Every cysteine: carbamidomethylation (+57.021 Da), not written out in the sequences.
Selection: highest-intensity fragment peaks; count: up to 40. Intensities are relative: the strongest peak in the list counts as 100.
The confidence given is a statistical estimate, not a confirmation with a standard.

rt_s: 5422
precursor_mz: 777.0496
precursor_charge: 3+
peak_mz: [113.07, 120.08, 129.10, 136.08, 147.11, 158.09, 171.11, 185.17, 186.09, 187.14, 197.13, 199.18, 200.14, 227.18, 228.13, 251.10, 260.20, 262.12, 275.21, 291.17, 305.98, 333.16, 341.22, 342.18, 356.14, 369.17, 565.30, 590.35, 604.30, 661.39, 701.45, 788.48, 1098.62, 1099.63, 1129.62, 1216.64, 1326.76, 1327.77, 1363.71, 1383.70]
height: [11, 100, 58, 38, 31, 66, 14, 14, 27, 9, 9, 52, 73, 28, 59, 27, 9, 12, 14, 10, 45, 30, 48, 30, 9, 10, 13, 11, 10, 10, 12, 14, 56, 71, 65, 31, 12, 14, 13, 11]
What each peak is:
immonium F: 120.08
y1-18: 129.10
y1: 147.11
a2: 158.09
b2: 186.09
y2: 275.21
b3: 333.16
internal-PEE: 356.14
y10^2+: 565.30
y5: 590.35
y6: 661.39
y10: 1129.62
y11: 1216.64
y12: 1363.71
Rank 1: NAFNITAM[Oxidation]SFSPEEIADSIKK (confidence 0.90)
Modifications: oxidation on M8; Share of listed intensity explained: 41%; Backbone bonds with an ion: 9 of 20; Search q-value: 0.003; Protein match: L-threonine 3-dehydrogenase (CD630_17920, Q187A2); Protein positions: 237-257; Species: Clostridioides difficile; Residues the ladder does not order: N1-A2, N4-S9, P12-I15, D17-I19

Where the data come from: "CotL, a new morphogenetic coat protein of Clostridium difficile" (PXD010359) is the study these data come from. Sample: Clostridioides difficile 630. The sample: strain: 630; material: spores; extract: total spore proteins, urea 8 M. Protease: trypsin. The spectra come from Q Exactive HF, and fragmentation was by HCD.